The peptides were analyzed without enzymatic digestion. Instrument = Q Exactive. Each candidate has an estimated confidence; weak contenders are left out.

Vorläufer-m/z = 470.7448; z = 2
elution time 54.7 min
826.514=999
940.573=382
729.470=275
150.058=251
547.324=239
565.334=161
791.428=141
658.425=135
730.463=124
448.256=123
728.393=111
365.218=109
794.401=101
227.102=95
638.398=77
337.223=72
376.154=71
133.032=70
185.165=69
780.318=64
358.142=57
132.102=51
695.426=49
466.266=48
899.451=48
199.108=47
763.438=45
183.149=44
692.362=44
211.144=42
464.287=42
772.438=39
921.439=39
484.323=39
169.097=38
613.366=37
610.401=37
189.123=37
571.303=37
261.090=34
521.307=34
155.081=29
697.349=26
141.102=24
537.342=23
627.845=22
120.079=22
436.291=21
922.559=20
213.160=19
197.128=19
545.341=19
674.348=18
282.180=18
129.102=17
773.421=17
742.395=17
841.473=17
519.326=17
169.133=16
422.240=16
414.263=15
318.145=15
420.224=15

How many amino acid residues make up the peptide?
A total of 9 residues.

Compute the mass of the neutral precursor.
That works out to 939.475 Da: (m/z − 1.00728) × 2.

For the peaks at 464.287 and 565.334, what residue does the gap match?
That is a gap of 101.047, so it matches threonine (T) (residue mass 101.048).

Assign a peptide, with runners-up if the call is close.
VPGPLTPEM
Confidence: 98%

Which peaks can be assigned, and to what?
y1 (150.058), a2 (169.133), b2 (197.128), y2-H2O (261.090), y3-H2O (358.142), internal-PGPL (365.218), y3 (376.154), a5 (436.291), b5 (464.287), internal-PGPLT (466.266), a6 (537.342), b6-H2O (547.324), b6 (565.334), a8 (763.438), b8-H2O (773.421), b8 (791.428)
Probably mixed in: LPALRSIGL [z=2] - y1 (132.102), y2 (189.123), b2 (211.144), b3 (282.180), y5 (545.341), b6 (638.398), y6 (658.425), y8 (826.514)